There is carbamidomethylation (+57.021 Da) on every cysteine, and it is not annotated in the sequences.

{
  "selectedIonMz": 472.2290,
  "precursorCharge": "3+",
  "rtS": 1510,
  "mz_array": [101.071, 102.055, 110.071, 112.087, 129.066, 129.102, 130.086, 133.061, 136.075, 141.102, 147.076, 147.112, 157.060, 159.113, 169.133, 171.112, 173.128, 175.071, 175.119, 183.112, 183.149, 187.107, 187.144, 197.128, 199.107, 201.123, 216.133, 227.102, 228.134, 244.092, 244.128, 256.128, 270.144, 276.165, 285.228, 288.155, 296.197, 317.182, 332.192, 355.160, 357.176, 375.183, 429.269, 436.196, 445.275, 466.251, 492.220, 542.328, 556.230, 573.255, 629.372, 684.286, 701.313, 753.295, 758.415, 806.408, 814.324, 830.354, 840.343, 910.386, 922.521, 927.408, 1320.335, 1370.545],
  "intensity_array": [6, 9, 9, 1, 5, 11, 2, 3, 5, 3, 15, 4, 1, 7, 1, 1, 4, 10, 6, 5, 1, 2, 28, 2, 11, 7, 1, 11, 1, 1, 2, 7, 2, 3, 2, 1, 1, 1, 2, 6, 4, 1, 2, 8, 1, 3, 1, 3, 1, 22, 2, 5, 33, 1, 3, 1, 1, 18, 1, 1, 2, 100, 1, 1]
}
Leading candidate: SSVTIPEQHCTR (99%)
Molecular formula: C57H95N19O21S | Calculated mass: 1413.6671 Da | Cleavages seen: 9 of 11 | From protein: PUR-alpha-like protein (PUR-alpha, Q9NGC4) | Protein positions: 205-216 | Observed mass: 1413.665 Da | Order taken from the database: V3-T4
What each peak is:
101.071  immonium Q
102.055  immonium E
110.071  immonium H
112.087  immonium R-NH3
147.076  a2
157.060  b2-H2O
159.113  SV-CO internal
173.128  VT-CO internal
175.071  b2
175.119  y1
183.112  VT-H2O internal
187.107  SV internal
199.107  PE-CO internal
201.123  VT internal
227.102  PE internal
256.128  b3-H2O
270.144  SVT-H2O internal
276.165  y2
288.155  SVT internal
355.160  PEQ internal
357.176  b4-H2O
375.183  b4
436.196  y3
492.220  PEQH internal
556.230  y4-NH3
573.255  y4
684.286  y5-NH3
701.313  y5
753.295  PEQHCT internal
830.354  y6
910.386  y7-NH3
927.408  y7

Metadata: The sample was taken from Schistosoma mansoni. Recorded for this sample: material: esophageal fragment of adult worm; time: adult, 45 days after mouse infection. Enzyme used for proteolysis: trypsin. Mass spectrometer: Q Exactive HF.